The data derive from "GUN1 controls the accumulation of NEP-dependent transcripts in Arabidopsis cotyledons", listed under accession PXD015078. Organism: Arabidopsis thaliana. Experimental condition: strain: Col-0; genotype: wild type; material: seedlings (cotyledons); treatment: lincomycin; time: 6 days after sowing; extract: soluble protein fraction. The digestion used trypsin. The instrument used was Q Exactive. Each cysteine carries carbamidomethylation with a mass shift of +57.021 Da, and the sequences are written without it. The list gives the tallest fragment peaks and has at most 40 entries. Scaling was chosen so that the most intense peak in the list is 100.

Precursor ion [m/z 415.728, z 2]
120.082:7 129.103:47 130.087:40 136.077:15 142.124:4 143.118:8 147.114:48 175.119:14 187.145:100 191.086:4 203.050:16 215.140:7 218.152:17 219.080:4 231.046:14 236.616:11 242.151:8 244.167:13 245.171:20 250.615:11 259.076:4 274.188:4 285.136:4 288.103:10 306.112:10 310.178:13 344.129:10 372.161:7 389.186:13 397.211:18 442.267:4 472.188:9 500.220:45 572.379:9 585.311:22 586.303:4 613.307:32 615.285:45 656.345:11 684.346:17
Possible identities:
  M[Oxidation]E[Dehydrated]IQLAK, good
Share of listed intensity explained: 43%
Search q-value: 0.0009
Neutral mass: 829.441 Da
Peak assignments:
- 147.114: y1
- 129.103: y1-H2O
- 500.220: b4
- 130.087: y1-NH3
- 613.307: b5
- 585.311: a5
- 218.152: y2
- 684.346: b6
- 656.345: a6
- 572.379: y5
- 372.161: b3
- 442.267: y4-NH3
- 259.076: b2